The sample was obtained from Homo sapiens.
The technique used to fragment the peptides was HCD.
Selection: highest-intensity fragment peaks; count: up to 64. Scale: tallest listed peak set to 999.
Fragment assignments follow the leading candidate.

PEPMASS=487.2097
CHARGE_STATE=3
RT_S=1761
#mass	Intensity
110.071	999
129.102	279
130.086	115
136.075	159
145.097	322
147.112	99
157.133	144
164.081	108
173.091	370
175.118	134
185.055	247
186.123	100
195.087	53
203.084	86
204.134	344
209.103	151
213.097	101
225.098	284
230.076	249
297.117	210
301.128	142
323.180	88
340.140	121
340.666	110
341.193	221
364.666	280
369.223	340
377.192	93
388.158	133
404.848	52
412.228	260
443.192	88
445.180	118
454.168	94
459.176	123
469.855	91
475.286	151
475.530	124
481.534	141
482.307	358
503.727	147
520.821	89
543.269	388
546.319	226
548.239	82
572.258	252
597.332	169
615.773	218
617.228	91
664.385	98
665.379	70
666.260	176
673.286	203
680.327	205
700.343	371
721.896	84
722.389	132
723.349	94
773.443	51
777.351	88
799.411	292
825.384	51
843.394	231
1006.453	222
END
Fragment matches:
immonium H	110.071
y1-H2O	129.102
y1-NH3	130.086
immonium Y	136.075
y1	147.112
y2-H2O	186.123
HG internal	195.087
MA internal	203.084
y2	204.134
AH internal	209.103
SH internal	225.098
b2	230.076
HY internal	301.128
y3-H2O	323.180
HMA internal	340.140
y6^2	340.666
y3	341.193
SHY internal	388.158
y4	412.228
b4	454.168
b7^2	459.176
parent-NH3^3	481.534
y8^2	503.727
y5	543.269
y9^2	572.258
y10^2	615.773
b5	617.228
y11^2	673.286
y6	680.327
y7	843.394
y8	1006.453
First choice: NN(deam)SHYYHMAHGK
ID confidence: 0.80
Other candidates: N(deam)NSHYYHMAHGK 0.20
Localization is not certain.
Protein: Dihydrolipoyl dehydrogenase, mitochondrial (DLD, P09622) | Residues: 93-104 | Protein's organism: Homo sapiens